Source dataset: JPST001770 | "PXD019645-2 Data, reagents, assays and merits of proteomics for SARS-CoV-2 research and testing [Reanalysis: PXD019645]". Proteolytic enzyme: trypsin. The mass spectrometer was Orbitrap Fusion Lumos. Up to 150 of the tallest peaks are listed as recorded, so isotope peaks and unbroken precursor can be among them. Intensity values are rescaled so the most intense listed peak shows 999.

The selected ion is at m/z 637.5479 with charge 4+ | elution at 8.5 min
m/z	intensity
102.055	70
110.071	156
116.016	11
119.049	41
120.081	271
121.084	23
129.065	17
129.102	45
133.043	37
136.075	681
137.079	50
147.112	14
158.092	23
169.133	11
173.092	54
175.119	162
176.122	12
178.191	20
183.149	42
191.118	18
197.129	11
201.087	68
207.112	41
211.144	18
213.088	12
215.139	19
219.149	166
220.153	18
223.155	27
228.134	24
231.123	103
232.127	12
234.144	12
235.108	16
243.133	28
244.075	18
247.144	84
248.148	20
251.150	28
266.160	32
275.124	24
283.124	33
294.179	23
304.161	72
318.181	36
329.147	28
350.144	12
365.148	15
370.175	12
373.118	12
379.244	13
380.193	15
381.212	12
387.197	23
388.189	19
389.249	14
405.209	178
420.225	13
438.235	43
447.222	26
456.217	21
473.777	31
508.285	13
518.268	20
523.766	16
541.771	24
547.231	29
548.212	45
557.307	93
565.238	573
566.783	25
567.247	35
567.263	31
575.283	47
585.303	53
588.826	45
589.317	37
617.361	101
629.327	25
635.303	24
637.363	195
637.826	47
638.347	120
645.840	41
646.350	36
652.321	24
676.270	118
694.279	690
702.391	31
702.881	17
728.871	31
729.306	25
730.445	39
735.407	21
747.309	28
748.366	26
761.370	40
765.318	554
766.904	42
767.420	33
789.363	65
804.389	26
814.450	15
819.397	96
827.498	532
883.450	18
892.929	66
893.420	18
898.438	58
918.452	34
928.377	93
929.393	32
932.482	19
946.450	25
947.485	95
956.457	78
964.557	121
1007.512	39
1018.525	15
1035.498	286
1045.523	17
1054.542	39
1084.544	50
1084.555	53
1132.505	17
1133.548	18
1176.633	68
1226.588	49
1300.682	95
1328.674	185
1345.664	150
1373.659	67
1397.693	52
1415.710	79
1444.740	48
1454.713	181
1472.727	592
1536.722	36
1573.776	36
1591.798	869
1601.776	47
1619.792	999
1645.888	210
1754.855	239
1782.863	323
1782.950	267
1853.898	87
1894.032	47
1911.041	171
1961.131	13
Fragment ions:
175.119 → y1 +R
304.161 → y2 +E
405.209 → y3 +T
565.238 → y4 +C[Carbamidomethyl]
283.124 → y4²⁺
694.279 → y5 +E
765.318 → y6 +A
928.377 → y7 +Y
247.144 → b2 +FV
318.181 → b3 +A
447.222 → b4 +E
575.283 → b5 +Q
898.438 → b8 +VSH
1035.498 → b9 +H
566.783 → b10²⁺ +P
1328.674 → b12 +PV
1415.710 → b13 +S
1472.727 → b14 +G
1619.792 → b15 +F
1782.863 → b16 +Y
1853.898 → b17 +A
158.092 → y1-NH3
387.197 → y3-H2O
547.231 → y4-H2O
548.212 → y4-NH3
676.270 → y5-H2O
747.309 → y6-H2O
1397.693 → b13-H2O
1454.713 → b14-H2O
1601.776 → b15-H2O
918.452 → b17-H2O²⁺
219.149 → a2
1300.682 → a12
1444.740 → a14
1591.798 → a15
1754.855 → a16
169.133 → internal-PV-CO
173.092 → internal-AE-CO
197.129 → internal-PV
201.087 → internal-AE
207.112 → internal-YA-CO
228.134 → internal-QV
235.108 → internal-YA
275.124 → internal-HH
294.179 → internal-PPV
329.147 → internal-AEQ
381.212 → internal-PPVS
438.235 → internal-PPVSG
585.303 → internal-PPVSGF
102.055 → imm(E)
110.071 → imm(H)
120.081 → imm(F)
133.043 → imm(C(cam))
136.075 → imm(Y)
121.084 → imm(F) M+1
137.079 → imm(Y) M+1
176.122 → y1 M+1
220.153 → a2 M+1
248.148 → b2 M+1
Rank 1: FVAEQVSHHPPVSGFYAEC[Carbamidomethyl]TER - very strong, 99%
Mods: carbamidomethylation on C19 | Mass error: -0.9 ppm | Bonds covered: 17 of 21